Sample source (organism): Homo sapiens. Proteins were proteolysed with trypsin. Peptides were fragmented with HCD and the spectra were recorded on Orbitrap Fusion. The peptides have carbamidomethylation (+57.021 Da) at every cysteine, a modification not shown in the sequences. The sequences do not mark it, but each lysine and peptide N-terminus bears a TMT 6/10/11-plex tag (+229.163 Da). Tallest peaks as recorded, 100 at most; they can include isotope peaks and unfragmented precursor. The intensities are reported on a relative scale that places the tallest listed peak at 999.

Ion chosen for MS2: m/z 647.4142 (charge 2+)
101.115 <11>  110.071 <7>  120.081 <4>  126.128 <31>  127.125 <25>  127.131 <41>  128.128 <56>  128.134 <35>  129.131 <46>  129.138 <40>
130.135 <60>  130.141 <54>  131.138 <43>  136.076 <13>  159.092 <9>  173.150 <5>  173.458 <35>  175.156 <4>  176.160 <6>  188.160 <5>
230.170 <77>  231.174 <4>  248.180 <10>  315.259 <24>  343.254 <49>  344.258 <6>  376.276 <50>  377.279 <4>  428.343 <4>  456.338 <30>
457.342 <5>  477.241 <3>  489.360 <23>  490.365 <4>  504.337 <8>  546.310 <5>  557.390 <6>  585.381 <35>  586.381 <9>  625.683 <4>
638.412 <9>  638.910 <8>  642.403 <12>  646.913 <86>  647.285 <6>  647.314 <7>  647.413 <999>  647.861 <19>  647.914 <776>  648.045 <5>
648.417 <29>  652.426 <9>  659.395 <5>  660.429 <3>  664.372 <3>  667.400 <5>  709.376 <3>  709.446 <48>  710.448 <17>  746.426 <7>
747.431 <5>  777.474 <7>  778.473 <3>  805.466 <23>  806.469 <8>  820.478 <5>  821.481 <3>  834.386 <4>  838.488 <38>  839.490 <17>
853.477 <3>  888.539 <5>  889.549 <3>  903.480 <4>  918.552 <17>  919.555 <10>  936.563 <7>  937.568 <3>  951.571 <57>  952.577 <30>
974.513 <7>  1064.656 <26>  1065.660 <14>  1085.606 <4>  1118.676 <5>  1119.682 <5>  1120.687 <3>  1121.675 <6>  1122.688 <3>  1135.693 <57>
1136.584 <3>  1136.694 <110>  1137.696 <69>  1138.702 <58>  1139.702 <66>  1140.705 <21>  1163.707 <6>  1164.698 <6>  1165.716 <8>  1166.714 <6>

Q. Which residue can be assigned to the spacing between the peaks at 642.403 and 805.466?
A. Observed 163.063, residue mass 163.063, matched to tyrosine (Y).

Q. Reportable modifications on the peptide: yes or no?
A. No modification to report.

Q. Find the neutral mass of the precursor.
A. By the relation M = (m/z − 1.00728) × 2, M is 1292.814 Da.

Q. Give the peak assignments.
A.
376.276 → y1
489.360 → y2
652.426 → y3
709.446 → y4
838.488 → y5
951.571 → y6
343.254 → b1
456.338 → b2
585.381 → b3
642.403 → b4
805.466 → b5
918.552 → b6
820.478 → y5-H2O
315.259 → a1
428.343 → a2
557.390 → a3
777.474 → a5
638.412 → precursor-H2O++
647.413 → precursor++
136.076 → immonium Y
230.170 → cleaved tag
126.128 → reporter ion
127.125 → reporter ion
127.131 → reporter ion
128.128 → reporter ion
128.134 → reporter ion
129.131 → reporter ion
129.138 → reporter ion
130.135 → reporter ion
130.141 → reporter ion
131.138 → reporter ion
231.174 → cleaved tag 13C
344.258 → b1 13C
377.279 → y1 13C
457.342 → b2 13C
490.365 → y2 13C
586.381 → b3 13C
638.910 → precursor-H2O++ 13C
647.914 → precursor++ 13C
648.417 → precursor++ 13C2
710.448 → y4 13C
778.473 → a5 13C
806.469 → b5 13C
821.481 → y5-H2O 13C
839.490 → y5 13C
919.555 → b6 13C
952.577 → y6 13C

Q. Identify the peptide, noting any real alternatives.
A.
  LLEGYLK (confidence 0.99)

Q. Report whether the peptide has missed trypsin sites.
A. Count: 0.

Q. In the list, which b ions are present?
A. b1, b2, b3, b4, b5 and b6.

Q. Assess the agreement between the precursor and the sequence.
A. That is an error of +2.2 ppm, since the calculated m/z is 647.4128.